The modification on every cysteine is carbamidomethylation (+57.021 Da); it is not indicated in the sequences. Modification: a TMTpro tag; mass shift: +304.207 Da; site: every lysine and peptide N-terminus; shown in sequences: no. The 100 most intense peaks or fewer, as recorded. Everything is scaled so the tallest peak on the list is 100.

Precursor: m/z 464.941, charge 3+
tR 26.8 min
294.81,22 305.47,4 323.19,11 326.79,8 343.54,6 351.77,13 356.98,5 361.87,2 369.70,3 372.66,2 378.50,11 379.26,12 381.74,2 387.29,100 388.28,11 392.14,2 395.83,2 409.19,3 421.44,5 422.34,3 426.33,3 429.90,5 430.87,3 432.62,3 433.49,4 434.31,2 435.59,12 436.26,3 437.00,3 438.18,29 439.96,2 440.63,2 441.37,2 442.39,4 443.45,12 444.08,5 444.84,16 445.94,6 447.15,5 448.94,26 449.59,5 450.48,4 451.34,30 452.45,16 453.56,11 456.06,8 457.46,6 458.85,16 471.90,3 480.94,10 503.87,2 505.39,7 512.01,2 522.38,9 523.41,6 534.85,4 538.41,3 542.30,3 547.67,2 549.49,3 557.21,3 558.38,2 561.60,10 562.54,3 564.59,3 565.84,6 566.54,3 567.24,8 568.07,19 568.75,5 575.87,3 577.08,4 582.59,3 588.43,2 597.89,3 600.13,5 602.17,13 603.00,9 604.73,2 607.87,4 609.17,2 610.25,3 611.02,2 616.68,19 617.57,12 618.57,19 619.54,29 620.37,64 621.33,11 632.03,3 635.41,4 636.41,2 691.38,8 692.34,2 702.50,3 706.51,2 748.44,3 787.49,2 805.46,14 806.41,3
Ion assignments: y_1 (451.34); y_2 (588.43); y_2++ (294.81); y_3++ (323.19); y_4 (702.50); y_4++ (351.77); y_5++ (387.29); y_6++ (444.84); b_2 (505.39); b_3 (620.37); b_4 (691.38); b_5 (748.44); b_6 (805.46); b_3 isotope (621.33); b_4 isotope (692.34); b_6 isotope (806.41)
Putative IDs:
- SIN(+0.98)AGGHK (secure, 99%)
Calculated monoisotopic mass: 1391.8018 Da; Matched intensity: 37%; Cleavages seen: 6 of 7; Protein: Non-selective voltage-gated ion channel VDAC2 (VDAC2, P45880); Protein positions: 278-285; Protein's organism: Homo sapiens; Observed mass: 1391.801 Da; Stretches of unproven order: S1-I2

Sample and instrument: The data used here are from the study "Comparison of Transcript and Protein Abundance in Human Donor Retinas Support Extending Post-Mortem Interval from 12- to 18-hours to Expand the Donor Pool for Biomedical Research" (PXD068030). The specimen is from Homo sapiens. Sample conditions: material: retina (macular punch inferior to fovea); mixed in multiplex: post-mortem interval 12 h and 18 h, 7 donors; fraction: high pH fraction 25% acetonitrile. Proteins were proteolysed with trypsin. MS instrument: Orbitrap Eclipse | fragmentation: CID. Fragment masses are of low resolution, good to about 0.5 m/z.